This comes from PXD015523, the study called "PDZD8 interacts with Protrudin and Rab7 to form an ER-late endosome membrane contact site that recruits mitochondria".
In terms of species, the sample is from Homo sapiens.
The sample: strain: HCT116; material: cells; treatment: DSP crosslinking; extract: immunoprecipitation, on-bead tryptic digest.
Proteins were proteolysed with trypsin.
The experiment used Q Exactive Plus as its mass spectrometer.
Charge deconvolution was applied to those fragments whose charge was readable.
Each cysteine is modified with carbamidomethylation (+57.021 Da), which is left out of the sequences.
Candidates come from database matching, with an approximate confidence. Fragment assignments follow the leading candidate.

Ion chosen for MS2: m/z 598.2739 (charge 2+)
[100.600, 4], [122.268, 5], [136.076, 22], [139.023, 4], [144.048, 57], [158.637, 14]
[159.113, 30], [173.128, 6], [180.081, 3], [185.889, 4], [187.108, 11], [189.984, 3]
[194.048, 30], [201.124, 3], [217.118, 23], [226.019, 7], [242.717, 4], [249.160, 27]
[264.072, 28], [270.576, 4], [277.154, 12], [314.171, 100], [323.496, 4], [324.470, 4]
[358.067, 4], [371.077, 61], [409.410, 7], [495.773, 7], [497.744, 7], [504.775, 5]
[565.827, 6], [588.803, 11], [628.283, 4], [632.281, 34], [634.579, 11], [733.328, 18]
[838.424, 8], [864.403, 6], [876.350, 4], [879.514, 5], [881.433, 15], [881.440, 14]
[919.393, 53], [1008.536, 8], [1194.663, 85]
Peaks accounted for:
ion	m/z
y5	632.281
y6	733.328
y8	919.393
b2	277.154
a2	249.160
imm(Y)	136.076
Putative peptide: IYGETPEACR
Estimated confidence: 0.90
Other possibilities: none found
Formula: C50H78N14O18S
Calculated monoisotopic mass: 1194.5339 Da
Intensity explained: 21%
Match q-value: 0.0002
Source protein: RNA-binding protein FXR2 (FXR2, P51116)
Location: 274-283
Neutral mass: 1194.533 Da
Residues the ladder does not order: I1-Y2, G3-E4, P6-R10